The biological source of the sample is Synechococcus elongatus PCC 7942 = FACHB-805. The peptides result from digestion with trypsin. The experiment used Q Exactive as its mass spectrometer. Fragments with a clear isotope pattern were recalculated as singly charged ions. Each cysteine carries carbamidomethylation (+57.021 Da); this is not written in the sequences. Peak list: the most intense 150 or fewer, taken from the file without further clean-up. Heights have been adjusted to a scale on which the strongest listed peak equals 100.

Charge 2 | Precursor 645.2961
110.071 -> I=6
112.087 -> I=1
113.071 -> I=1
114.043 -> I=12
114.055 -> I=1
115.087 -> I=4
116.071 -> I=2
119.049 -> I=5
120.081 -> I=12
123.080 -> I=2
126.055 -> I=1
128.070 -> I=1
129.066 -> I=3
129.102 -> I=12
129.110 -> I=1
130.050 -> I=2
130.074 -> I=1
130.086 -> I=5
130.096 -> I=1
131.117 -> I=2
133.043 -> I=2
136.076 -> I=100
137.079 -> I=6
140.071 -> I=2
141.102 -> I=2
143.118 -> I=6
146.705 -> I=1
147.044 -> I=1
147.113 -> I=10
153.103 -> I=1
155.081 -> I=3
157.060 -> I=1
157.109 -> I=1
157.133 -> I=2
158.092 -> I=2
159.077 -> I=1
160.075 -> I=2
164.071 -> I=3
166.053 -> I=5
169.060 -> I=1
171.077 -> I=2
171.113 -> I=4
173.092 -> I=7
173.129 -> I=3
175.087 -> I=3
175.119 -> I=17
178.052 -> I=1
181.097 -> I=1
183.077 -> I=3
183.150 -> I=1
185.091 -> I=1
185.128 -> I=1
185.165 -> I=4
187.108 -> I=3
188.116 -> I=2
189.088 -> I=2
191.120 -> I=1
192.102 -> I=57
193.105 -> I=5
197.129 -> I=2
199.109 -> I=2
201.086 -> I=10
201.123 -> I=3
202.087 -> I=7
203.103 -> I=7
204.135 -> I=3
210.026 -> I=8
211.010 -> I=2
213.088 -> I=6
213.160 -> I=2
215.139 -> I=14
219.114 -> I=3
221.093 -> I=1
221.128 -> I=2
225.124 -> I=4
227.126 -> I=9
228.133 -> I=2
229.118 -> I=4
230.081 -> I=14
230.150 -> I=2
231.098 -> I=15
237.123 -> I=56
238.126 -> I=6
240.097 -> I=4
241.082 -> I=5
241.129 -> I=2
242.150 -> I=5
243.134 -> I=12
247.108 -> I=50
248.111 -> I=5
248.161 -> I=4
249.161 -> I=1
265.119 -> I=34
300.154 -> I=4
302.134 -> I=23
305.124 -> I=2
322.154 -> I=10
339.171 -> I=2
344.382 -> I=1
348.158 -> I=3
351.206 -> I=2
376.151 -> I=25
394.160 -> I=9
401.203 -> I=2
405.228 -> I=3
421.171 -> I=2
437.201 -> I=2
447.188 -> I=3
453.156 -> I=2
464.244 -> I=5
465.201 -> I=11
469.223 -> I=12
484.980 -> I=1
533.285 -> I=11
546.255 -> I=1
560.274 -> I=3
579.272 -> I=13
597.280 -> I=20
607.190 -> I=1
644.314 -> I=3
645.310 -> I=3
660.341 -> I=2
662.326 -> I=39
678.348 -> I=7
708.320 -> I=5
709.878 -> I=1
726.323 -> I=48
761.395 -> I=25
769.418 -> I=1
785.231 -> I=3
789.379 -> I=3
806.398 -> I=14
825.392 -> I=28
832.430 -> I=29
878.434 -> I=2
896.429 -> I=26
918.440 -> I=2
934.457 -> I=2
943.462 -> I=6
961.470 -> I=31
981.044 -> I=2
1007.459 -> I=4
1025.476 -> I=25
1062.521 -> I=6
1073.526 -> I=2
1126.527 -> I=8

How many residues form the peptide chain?
The peptide is 10 residues long.

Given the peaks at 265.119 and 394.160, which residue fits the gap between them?
The separation is 129.041, consistent with glutamate (E) at residue mass 129.043.

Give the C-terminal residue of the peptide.
Methionine (M)

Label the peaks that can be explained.
112.087 [immonium R-17]; 120.081 [immonium F]; 136.076 [immonium Y]; 137.079 [immonium Y iso1]; 143.118 [int AV-28]; 166.053 [y1]; 171.113 [int AV]; 173.092 [int EA-28]; 183.077 [int EA-18]; 201.086 [int EA]; 201.123 [int VE-28]; 203.103 [int TE-28]; 213.088 [int TE-18]; 229.118 [int VE]; 231.098 [int TE]; 237.123 [a2]; 238.126 [a2 iso1]; 247.108 [b2-18]; 248.111 [b2-18 iso1]; 265.119 [b2]; 300.154 [int EAV]; 302.134 [int TEA]; 305.124 [y2-17]; 322.154 [y2]; 376.151 [b3-18]; 394.160 [b3]; 401.203 [int TEAV]; 437.201 [a4]; 447.188 [b4-18]; 465.201 [b4]; 469.223 [y3]; 533.285 [y4-64]; 546.255 [b5-18]; 579.272 [y4-18]; 597.280 [y4]; 662.326 [y5-64]; 708.320 [y5-18]; 726.323 [y5]; 761.395 [y6-64]; 825.392 [y6]; 832.430 [y7-64]; 896.429 [y7]; 961.470 [y8-64]; 1007.459 [y8-18]; 1025.476 [y8]; 1062.521 [y9-64]; 1126.527 [y9]

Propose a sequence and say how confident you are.
YTEAVEQFRM[+15.9949]
Match confidence: 99%